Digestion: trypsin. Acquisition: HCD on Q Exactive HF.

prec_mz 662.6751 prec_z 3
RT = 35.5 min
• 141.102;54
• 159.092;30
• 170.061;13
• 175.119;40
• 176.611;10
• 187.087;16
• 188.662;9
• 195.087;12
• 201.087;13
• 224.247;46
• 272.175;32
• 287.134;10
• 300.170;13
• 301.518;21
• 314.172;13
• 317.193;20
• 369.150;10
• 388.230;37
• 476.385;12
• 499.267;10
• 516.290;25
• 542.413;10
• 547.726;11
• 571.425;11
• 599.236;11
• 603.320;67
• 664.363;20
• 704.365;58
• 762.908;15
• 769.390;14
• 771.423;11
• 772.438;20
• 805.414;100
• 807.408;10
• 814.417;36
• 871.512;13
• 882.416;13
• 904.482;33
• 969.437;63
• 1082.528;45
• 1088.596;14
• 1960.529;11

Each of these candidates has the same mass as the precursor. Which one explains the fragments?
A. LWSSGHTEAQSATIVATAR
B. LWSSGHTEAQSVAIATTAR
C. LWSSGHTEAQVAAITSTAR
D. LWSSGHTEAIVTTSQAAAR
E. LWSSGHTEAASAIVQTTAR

Answer: D
Matched fragment ions of the b and y series: 4 for A, 4 for B, 4 for C, 12 for D and 4 for E.

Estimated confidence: 99%
Interpreted peaks:
| m/z | ion |
|---|---|
| 175.119 | y1 |
| 317.193 | y3 |
| 388.230 | y4 |
| 516.290 | y5 |
| 603.320 | y6 |
| 704.365 | y7 |
| 805.414 | y8 |
| 904.482 | y9 |
| 1088.596 | y11 |
| 300.170 | b2 |
| 969.437 | b9 |
| 1082.528 | b10 |
| 499.267 | y5-NH3 |
| 272.175 | a2 |
| 195.087 | int(GH) |
| 201.087 | int(EA) |
| 287.134 | int(SQA) |
| 314.172 | int(EAI) |
| 369.150 | int(SSGH) |
| 159.092 | Imm-W |